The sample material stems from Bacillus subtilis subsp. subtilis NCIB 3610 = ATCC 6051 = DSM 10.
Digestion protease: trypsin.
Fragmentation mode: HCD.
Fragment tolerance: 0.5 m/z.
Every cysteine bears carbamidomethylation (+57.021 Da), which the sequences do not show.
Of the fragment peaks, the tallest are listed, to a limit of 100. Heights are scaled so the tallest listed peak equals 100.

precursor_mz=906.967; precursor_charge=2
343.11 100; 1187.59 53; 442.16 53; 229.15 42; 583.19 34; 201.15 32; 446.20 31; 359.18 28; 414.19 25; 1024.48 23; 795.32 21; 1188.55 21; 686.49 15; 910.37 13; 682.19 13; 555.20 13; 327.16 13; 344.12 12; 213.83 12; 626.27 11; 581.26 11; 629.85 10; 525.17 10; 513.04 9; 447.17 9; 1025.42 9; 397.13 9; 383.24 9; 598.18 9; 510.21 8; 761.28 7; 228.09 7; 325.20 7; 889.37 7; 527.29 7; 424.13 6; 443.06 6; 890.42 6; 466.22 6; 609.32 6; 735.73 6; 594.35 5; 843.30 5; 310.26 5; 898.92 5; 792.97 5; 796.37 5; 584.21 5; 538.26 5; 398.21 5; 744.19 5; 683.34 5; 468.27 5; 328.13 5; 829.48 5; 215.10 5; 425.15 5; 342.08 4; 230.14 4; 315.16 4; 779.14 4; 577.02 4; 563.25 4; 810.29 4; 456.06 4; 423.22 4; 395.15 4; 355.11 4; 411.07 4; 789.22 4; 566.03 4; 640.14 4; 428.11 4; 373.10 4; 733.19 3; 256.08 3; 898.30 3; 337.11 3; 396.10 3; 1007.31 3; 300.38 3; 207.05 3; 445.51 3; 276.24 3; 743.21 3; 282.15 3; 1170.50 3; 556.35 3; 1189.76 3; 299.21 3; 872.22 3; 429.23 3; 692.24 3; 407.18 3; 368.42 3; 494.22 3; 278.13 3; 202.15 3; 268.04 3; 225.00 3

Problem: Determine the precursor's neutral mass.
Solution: 1811.919 Da. Working: subtract the proton mass 1.00728 from the m/z, then multiply by 2.

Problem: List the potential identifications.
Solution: DLNVLAYNDLVHSPSR
Estimated confidence: 0.99

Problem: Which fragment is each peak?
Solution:
mz,ion
201.15,a2
229.15,b2
315.16,a3
342.08,y3-NH3
343.11,b3
359.18,y3
414.19,a4
424.13,b4-H2O
428.11,y4-H2O
442.16,b4
443.06,b4 iso1
446.20,y4
447.17,y4 iso1
513.04,y9++
527.29,a5
538.26,b5-NH3
555.20,b5
556.35,b5 iso1
583.19,y5
584.21,y5 iso1
609.32,b6-NH3
626.27,b6
629.85,y11++
682.19,y6
683.34,y6 iso1
686.49,y12++
761.28,a7
795.32,y7
796.37,y7 iso1
910.37,y8
1024.48,y9
1025.42,y9 iso1
1170.50,y10-NH3
1187.59,y10
1188.55,y10 iso1

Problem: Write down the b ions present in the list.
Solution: b2, b3, b4, b5 and b6.

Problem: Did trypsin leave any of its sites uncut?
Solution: Missed sites: 0.

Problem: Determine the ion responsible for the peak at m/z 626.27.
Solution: For m/z 626.27, the assignment is b6: the first 6 residues (DLNVLA), charge 1+.